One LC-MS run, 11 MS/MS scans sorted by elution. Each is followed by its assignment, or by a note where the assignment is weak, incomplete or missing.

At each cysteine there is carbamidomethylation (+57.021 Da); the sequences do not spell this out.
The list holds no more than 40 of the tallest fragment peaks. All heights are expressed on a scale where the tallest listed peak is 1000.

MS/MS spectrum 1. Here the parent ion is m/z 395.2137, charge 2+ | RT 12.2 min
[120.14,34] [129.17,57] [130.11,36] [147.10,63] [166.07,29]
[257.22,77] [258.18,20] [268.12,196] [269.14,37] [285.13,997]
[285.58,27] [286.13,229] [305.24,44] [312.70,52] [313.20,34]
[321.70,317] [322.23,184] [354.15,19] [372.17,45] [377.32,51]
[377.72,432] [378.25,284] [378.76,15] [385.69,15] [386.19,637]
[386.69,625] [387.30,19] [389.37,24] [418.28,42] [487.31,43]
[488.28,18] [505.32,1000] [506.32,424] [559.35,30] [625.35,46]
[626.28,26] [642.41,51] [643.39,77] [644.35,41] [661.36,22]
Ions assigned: {"147.10": "y1", "305.24": "y3", "418.28": "y4", "505.32": "y5", "642.41": "y6", "321.70": "y6 2+", "285.13": "b2", "372.17": "b3", "643.39": "b6", "129.17": "y1-H2O", "487.31": "y5-H2O", "268.12": "b2-NH3", "354.15": "b3-H2O", "257.22": "a2", "386.19": "p-H2O 2+", "506.32": "y5 isotope", "644.35": "b6 isotope"}
What it could be: {"FHSISAK": 0.85}

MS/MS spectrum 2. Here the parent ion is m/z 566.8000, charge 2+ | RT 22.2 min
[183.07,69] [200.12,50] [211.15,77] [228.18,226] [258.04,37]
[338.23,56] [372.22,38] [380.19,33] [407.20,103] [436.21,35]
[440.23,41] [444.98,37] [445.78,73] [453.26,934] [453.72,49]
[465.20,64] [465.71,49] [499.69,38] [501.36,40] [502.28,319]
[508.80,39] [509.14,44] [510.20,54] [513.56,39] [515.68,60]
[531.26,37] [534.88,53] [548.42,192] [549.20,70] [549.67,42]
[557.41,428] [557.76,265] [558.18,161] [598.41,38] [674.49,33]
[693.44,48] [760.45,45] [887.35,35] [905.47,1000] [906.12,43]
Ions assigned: {"407.20": "y3", "693.44": "y6", "905.47": "y8", "453.26": "y8 2+", "228.18": "b2", "440.23": "b4", "598.41": "b6", "211.15": "b2-NH3", "509.14": "b5-H2O", "200.12": "a2", "557.41": "p-H2O 2+"}
What it could be: {"LNPDSAKPYK": 0.80}

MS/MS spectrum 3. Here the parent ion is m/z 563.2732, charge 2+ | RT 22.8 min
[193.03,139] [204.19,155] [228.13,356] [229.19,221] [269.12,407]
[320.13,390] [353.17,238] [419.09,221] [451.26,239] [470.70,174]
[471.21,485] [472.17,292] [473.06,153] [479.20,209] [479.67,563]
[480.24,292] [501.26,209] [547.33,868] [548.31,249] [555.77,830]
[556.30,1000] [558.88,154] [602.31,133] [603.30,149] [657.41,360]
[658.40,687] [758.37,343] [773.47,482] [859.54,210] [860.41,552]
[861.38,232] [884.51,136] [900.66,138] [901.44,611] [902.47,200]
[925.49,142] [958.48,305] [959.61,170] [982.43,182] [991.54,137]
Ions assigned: nothing assigned
What it could be: no confident match

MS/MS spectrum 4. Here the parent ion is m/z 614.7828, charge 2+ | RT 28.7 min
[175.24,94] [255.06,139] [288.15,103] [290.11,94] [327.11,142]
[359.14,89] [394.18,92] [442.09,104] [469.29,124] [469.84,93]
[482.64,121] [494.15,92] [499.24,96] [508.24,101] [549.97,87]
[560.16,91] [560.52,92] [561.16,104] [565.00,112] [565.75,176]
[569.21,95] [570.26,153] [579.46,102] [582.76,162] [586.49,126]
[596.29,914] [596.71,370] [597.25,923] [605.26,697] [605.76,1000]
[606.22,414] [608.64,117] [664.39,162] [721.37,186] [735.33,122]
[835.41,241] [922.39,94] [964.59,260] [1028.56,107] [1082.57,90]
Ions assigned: {"175.24": "y1", "288.15": "y2", "359.14": "y3", "664.39": "y6", "721.37": "y7", "835.41": "y8", "964.59": "y9", "482.64": "y9 2+", "394.18": "b3", "508.24": "b4", "605.76": "p-H2O 2+"}
What it could be: {"YTENGGTM[Oxidation]ALR": 0.90}

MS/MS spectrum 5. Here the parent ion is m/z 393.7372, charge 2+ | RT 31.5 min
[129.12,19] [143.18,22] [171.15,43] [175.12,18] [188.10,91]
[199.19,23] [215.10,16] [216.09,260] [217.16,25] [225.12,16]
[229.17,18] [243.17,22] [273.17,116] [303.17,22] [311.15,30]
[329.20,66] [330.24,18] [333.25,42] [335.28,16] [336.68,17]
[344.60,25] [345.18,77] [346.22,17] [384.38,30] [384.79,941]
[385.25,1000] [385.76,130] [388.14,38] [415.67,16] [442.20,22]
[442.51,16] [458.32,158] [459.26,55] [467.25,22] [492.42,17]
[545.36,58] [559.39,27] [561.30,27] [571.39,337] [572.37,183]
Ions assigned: {"571.39": "y6", "216.09": "b2", "273.17": "b3", "199.19": "b2-NH3", "188.10": "a2", "384.79": "p-H2O 2+"}
What it could be: {"KSGIATLP": 0.40}

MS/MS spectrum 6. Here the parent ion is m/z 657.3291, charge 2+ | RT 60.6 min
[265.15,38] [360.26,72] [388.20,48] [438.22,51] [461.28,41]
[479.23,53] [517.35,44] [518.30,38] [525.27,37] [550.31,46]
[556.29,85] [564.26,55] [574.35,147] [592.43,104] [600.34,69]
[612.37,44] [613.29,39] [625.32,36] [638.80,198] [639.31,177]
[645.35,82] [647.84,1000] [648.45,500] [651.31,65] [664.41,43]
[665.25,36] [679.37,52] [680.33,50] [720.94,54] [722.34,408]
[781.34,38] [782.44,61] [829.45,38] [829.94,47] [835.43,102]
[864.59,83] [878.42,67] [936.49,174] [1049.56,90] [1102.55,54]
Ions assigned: nothing assigned
What it could be: none found

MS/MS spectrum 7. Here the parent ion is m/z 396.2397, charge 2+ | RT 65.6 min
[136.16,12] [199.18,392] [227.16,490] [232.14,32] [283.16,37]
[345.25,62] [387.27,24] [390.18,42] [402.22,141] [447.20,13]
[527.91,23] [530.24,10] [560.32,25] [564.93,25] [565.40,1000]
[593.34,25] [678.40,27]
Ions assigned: {"232.14": "y2", "345.25": "y3", "402.22": "y4", "565.40": "y5", "283.16": "y5 2+", "678.40": "y6", "227.16": "b2", "390.18": "b3", "447.20": "b4", "560.32": "b5", "199.18": "a2", "387.27": "p-H2O 2+", "136.16": "Imm-Y"}
What it could be: {"LLYGLGR": 0.95}

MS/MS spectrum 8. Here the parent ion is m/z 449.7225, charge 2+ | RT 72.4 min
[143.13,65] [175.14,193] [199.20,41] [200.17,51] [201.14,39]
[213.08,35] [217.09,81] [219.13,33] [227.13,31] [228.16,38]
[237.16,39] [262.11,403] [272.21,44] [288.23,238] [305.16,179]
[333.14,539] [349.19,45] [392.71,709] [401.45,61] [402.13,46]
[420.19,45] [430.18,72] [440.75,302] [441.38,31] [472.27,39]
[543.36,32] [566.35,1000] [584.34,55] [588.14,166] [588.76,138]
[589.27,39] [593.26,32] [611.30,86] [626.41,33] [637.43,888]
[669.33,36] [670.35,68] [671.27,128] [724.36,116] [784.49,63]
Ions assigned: {"175.14": "y1", "288.23": "y2", "566.35": "y4", "637.43": "y5", "784.49": "y6", "392.71": "y6 2+", "262.11": "b3", "333.14": "b4", "611.30": "b6", "724.36": "b7", "430.18": "b5-H2O", "593.26": "b6-H2O", "305.16": "a4", "420.19": "a5", "440.75": "p-H2O 2+"}
What it could be: {"GGFADYIR": 0.85}

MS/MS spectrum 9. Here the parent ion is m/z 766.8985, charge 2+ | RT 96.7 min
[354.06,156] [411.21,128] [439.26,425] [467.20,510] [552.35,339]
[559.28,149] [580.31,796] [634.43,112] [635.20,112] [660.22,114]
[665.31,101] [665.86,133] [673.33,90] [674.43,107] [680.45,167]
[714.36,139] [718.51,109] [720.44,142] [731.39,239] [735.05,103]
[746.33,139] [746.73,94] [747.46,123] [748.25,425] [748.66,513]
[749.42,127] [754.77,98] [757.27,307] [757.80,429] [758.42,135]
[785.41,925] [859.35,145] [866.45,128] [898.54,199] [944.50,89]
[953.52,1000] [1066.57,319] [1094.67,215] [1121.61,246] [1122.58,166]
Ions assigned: nothing assigned
What it could be: no confident match

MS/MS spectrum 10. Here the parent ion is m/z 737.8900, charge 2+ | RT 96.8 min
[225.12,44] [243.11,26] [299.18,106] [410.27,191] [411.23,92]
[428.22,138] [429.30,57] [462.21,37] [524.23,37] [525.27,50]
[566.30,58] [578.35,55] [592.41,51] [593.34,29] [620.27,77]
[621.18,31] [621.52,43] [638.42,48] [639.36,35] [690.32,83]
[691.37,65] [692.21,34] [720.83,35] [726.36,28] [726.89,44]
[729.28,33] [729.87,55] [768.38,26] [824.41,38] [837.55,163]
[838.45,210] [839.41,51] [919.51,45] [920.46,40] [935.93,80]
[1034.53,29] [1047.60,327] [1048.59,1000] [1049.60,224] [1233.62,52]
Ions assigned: {"462.21": "y4", "690.32": "y6", "837.55": "y7", "1047.60": "y9", "524.23": "y9 2+", "243.11": "b2", "428.22": "b4", "525.27": "b5", "638.42": "b6", "225.12": "b2-H2O", "410.27": "b4-H2O", "620.27": "b6-H2O", "768.38": "b7-NH3", "621.18": "b6-H2O isotope"}
What it could be: {"ELGQPIFLDDSLK": 0.98}

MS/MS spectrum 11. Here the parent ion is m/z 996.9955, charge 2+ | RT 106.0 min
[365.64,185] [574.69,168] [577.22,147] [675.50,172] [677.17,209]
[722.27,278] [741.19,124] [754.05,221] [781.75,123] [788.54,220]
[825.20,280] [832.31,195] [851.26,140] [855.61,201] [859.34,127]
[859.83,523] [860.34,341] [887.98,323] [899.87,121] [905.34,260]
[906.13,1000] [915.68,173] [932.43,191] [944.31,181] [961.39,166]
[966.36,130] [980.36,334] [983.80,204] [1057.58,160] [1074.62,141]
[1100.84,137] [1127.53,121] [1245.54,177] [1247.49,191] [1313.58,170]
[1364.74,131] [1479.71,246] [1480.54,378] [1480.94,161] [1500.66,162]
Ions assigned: {"741.19": "y7", "1500.66": "y14", "832.31": "y15 2+"}
What it could be: {"VETYDISHLHGTHTVGAR": 0.45}

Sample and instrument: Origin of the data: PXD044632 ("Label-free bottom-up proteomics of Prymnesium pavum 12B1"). Species sampled: Prymnesium parvum. Conditions of this sample: strain: 12B1; material: lyophilized cell pellet; extract: tryptic peptides (urea/SDS lysate). For digestion, trypsin was used. Data were collected with CID fragmentation on Orbitrap Fusion. MS2 resolution: low (0.5 m/z tolerance).